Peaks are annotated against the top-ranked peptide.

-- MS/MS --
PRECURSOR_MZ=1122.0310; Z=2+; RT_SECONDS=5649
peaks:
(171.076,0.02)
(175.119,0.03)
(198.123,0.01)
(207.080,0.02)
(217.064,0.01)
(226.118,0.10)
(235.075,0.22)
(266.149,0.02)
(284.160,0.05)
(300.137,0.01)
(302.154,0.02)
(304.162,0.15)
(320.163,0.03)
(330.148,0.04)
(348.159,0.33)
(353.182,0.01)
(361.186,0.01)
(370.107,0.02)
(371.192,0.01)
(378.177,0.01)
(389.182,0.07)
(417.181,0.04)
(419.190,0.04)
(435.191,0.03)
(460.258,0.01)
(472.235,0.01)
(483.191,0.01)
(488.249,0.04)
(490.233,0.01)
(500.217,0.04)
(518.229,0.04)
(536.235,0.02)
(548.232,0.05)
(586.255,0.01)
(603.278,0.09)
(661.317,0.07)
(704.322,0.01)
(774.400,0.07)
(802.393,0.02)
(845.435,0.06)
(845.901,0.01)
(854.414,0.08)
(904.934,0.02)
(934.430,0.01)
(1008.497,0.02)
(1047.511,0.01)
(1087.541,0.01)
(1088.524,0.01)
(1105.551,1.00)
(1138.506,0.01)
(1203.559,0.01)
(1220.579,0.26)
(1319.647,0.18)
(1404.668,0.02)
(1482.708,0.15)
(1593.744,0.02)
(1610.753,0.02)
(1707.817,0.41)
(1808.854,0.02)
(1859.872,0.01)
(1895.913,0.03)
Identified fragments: 171.076 (b2-CH4SO), 175.119 (y1), 198.123 (int(PQ-CO)), 207.080 (a2), 217.064 (b2-H2O), 226.118 (int(PQ)), 235.075 (b2), 284.160 (b3-CH4SO), 304.162 (y2), 320.163 (a3), 330.148 (b3-H2O), 348.159 (b3), 371.192 (b4-CH4SO), 389.182 (int(PQY)), 417.181 (b4-H2O), 419.190 (y3), 435.191 (b4), 488.249 (int(PQYV)), 490.233 (int(TPQY)), 518.229 (b5-H2O), 536.235 (b5), 548.232 (y4), 603.278 (int(PQYVD)), 661.317 (y5), 774.400 (y6), 845.435 (y7), 845.901 (y14-NH3^2), 854.414 (y14^2), 904.934 (y15^2), 1008.497 (y8), 1087.541 (y9-H2O), 1088.524 (y9-NH3), 1105.551 (y9), 1138.506 (b10), 1203.559 (y10-NH3), 1220.579 (y10), 1319.647 (y11), 1482.708 (y12), 1593.744 (y13-NH3), 1610.753 (y13), 1707.817 (y14), 1808.854 (y15), 1895.913 (y16)
Sequences that fit:
1) M(+15.99)SLSTPQYVDPYALLEDER [almost certain, 99%]
Chemical formula: C98H151N23O35S; Calculated mass: 2242.0464 Da; Mass error: +0.5 ppm; Explained intensity: 94%; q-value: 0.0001; Source protein: Tubulin alpha-6 chain (KIW84_065747, A0A9D4WHQ0); Protein's organism: Pisum sativum; Precursor neutral mass: 2242.047 Da; Stretches of unproven order: M1-S2

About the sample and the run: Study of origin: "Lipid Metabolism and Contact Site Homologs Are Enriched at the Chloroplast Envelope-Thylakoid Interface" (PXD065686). The biological material was derived from Lathyrus oleraceus. Sample conditions: material: chloroplast membrane fraction; extract: sucrose gradient membrane fraction, in-gel tryptic digest. Proteolysis was carried out with trypsin. The instrument in this experiment was Orbitrap Eclipse.